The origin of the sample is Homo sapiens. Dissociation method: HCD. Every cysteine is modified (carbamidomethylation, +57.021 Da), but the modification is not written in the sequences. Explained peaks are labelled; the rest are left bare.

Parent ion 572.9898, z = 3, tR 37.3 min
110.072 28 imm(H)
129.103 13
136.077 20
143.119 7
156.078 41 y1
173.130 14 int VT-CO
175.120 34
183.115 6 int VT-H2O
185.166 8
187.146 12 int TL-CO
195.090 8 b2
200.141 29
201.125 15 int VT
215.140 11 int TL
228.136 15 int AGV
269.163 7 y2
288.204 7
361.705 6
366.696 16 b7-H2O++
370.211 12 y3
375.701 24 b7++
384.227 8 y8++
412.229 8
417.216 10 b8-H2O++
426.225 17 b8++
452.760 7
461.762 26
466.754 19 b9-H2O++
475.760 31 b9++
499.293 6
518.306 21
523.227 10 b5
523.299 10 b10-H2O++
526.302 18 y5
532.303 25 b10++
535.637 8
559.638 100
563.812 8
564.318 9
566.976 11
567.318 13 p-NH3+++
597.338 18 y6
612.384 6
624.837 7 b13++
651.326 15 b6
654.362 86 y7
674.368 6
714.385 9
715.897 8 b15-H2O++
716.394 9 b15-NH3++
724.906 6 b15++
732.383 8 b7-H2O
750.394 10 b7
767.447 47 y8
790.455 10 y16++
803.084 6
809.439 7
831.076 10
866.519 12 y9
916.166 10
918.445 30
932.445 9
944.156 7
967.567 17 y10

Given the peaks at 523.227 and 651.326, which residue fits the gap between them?
A difference of 128.099 is observed; it matches lysine (K), residue mass 128.095.

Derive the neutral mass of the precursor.
1715.948 Da, where the mass equals 3 times (m/z − 1.00728).

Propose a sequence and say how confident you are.
1) HGVNDKVTVIGAGVTLH | confident

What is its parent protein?
Transketolase-like protein 2 (TKTL2, Q9H0I9), residues 501 to 517.

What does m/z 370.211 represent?
The ion y3 gives the peak at m/z 370.211; it corresponds to the last 3 residues (TLH), charge 1+.

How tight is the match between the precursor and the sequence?
By calculation the m/z is 572.9846, which means an error of +9.1 ppm.

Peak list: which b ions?
b2, b5, b6, b7, b8, b9, b10, b13 and b15.